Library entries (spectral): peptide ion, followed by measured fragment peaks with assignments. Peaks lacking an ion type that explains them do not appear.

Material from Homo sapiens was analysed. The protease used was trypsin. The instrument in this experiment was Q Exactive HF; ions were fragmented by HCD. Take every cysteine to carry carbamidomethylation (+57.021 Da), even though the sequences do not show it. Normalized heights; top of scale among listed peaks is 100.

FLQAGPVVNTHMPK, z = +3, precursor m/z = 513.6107
(110.072, 12%) "imm. H"
(120.081, 100%) "imm. F"
(129.102, 29%) "y1-H2O"
(130.086, 5%) "y1-NH3"
(147.112, 13%) "y1"
(226.117, 5%) "internal AGP"
(226.155, 10%) "y2-H2O"
(233.165, 56%) "a2"
(244.166, 34%) "y2"
(254.150, 6%) "internal GPV"
(261.160, 10%) "b2"
(375.207, 10%) "y3"
(484.196, 9%) "internal NTHM"
(511.777, 14%) "y9++"
(540.292, 10%) "y10++"
(613.310, 7%) "y5"
(630.827, 11%) "y12-H2O++"
(631.321, 13%) "y12-NH3++"
(727.355, 27%) "y6"
(826.425, 27%) "y7"
(925.497, 7%) "y8"
(1022.542, 7%) "y9"
(1079.569, 8%) "y10"
Confidence: 0.99